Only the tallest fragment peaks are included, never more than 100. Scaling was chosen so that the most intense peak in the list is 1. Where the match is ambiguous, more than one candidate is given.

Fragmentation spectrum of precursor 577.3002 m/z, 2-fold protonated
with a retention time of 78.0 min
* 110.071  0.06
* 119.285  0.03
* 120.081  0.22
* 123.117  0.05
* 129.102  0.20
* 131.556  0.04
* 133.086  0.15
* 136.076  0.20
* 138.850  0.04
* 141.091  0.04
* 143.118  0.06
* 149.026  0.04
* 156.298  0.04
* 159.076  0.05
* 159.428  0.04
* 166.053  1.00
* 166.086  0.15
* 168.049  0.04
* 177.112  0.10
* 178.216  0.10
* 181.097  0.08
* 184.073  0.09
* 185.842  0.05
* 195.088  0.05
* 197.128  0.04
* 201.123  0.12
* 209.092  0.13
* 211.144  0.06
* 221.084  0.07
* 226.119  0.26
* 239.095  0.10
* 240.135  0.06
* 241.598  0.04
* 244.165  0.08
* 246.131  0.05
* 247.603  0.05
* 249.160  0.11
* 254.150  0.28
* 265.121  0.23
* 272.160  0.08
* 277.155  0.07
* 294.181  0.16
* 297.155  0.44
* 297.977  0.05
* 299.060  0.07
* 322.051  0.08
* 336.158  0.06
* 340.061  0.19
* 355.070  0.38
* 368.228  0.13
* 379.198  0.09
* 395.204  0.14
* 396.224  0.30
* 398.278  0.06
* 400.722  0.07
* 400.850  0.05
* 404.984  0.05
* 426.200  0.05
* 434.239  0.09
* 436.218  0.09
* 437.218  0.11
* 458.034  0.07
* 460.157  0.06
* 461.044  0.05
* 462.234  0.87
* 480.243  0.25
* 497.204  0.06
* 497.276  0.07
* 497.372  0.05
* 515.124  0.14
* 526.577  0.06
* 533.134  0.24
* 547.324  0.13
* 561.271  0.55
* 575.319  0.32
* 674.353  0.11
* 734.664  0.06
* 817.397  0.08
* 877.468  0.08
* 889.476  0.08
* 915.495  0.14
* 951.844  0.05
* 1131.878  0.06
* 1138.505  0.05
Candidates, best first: {"[Gln->pyro-Glu]-QPLGTLPQAVM[Oxidation]": "near certain, 99%"}
Modifications: cyclisation to pyroglutamate on the N-terminus and oxidation on M11 | Formula: C51H84N12O16S | Calculated mass: 1152.5849 Da | Share of listed intensity explained: 44% | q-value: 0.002 | Organism: Homo sapiens | Precursor neutral mass: 1152.586 Da
Annotation: y1 166.053 | a2 181.097 | y2-CH4SO 201.123 | b2 209.092 | y2 265.121 | y3-CH4SO 272.160 | a3 294.181 | int(PQA) 297.155 | y3 336.158 | b4 379.198 | int(PQAV) 396.224 | b5-H2O 462.234 | b5 480.243 | y5 561.271 | b6-H2O 575.319 | y6 674.353 | b9 889.476

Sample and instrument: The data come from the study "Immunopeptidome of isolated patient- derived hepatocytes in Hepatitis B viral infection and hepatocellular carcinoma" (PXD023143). The analysed material came from Homo sapiens. Recorded for this sample: extract: HLA-I bound peptides (immunoprecipitation). The workflow contained no protease digestion step. Spectra from Orbitrap Fusion Lumos, fragmentation method HCD.